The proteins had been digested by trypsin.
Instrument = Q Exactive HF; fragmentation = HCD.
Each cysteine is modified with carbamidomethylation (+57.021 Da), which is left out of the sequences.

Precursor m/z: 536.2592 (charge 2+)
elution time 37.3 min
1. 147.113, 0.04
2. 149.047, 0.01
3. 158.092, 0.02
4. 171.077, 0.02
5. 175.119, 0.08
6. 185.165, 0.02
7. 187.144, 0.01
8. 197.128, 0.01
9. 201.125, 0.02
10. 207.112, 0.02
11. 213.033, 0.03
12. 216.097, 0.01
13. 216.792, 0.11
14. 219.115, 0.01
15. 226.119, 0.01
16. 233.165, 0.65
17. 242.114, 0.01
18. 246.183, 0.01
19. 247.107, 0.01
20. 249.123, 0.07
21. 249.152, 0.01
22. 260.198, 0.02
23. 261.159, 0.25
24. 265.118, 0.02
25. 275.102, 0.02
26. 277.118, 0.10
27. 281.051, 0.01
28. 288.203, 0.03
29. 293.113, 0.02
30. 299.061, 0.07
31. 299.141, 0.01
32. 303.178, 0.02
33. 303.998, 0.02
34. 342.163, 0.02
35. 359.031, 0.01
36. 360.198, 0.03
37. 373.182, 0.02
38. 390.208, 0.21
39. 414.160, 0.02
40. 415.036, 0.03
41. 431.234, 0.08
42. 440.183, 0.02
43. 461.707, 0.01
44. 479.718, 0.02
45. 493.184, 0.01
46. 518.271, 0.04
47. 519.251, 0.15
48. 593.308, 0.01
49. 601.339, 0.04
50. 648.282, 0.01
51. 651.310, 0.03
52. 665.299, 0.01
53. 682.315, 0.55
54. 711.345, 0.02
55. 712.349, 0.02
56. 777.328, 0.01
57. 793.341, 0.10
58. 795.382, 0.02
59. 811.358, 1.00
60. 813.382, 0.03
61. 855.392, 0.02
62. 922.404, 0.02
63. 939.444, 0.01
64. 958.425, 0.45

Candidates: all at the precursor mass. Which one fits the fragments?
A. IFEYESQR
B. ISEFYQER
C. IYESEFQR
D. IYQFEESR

The answer is IFEYESQR, option A. Totals of matched b and y ions: 8 for A, 4 for B, 4 for C and 3 for D.

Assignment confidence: 99%
Annotated peaks: y1-NH3 (158.092) | y1 (175.119) | int SQ (216.097) | a2 (233.165) | int FE-CO (249.123) | b2 (261.159) | int EY-CO (265.118) | int EY-H2O (275.102) | int FE (277.118) | int EY (293.113) | y2 (303.178) | y3-NH3 (373.182) | int FEY (440.183) | y7++ (479.718) | y4 (519.251) | b5 (682.315) | y6-H2O (793.341) | y6 (811.358) | y7 (958.425)